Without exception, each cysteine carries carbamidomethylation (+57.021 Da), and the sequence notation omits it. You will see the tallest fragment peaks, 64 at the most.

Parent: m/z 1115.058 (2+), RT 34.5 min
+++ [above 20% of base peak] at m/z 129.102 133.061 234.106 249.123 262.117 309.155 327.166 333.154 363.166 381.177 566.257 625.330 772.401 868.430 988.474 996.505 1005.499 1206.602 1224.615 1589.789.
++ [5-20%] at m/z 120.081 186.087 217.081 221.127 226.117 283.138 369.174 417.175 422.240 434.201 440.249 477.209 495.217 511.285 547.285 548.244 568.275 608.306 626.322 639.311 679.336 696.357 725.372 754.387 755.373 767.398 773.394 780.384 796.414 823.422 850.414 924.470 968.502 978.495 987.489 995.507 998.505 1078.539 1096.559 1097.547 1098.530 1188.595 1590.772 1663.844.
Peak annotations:
y1 +N	133.061
y2 +T	234.106
y3 +F	381.177
y4 +N	495.217
y5 +A	566.257
y6 +I	679.336
y7 +T	780.384
y10 +PGA	1005.499
b7	725.372
b8 +A	796.414
b9 +Q	924.470
b10 +A	995.507
b11 +T	1096.559
b12 +Q	1224.615
b17	1663.844
b20^2 +ANF	998.505
y2-NH3	217.081
y3-H2O	363.166
y4-H2O	477.209
y5-H2O	548.244
y10-H2O	987.489
y10-NH3	988.474
b10-NH3	978.495
b11-H2O	1078.539
b12-H2O	1206.602
b17-H2O^2	823.422
int. AN	186.087
int. FT-CO	221.127
int. QP	226.117
int. FT	249.123
int. NF	262.117
int. QPG	283.138
int. TQP-H2O	309.155
int. TQP	327.166
int. ANF	333.154
int. PAAE	369.174
int. ANFT	434.201
int. PGATI	440.249
int. PGATIA	511.285
Imm-F	120.081
First choice: EVKPAAEAQATQPGATIANFTN (secure)
Monoisotopic mass: 2228.1073 Da; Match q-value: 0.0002; Stretches of unproven order: E1-E7, P13-A15

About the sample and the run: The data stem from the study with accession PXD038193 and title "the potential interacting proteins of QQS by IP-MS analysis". Sample from Arabidopsis thaliana. The sample: material: anthers; time: flower stage 12-15; genotype: QQS overexpression (35S:QQS-Flag); extract: anti-FLAG immunoprecipitation. Digested with trypsin. Fragmentation: HCD; instrument: LTQ.